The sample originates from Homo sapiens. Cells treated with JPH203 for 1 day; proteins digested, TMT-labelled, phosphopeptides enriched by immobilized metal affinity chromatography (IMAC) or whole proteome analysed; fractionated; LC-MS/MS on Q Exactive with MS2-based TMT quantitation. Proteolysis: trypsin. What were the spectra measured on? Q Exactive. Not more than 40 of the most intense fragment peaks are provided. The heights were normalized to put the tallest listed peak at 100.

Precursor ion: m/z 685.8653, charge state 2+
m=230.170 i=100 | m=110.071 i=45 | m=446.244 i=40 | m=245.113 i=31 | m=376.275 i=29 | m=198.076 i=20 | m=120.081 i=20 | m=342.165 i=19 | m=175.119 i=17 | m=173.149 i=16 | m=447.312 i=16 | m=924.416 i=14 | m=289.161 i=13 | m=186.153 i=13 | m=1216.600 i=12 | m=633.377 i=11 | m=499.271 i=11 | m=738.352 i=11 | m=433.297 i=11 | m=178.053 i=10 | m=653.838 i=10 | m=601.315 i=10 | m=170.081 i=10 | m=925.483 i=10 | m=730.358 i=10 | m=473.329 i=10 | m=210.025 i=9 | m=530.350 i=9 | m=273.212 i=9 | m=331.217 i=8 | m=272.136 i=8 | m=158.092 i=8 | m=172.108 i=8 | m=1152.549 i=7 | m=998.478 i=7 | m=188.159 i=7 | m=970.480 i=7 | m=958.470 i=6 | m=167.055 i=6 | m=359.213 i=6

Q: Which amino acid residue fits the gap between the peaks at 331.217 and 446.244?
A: They sit 115.027 apart, and that matches aspartate (D) (residue mass 115.027).

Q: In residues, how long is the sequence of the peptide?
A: 8 residues.

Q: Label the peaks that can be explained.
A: 376.275 y1+; 447.312 y2+; 633.377 y4+; 925.483 y6+; 331.217 b1+; 446.244 b2+; 738.352 b4+; 924.416 b6+; 230.170 whole tag

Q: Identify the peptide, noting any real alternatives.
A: (+229.16)-TDYEGQ(+0.98)AK(+229.16)
Est. probability: 0.98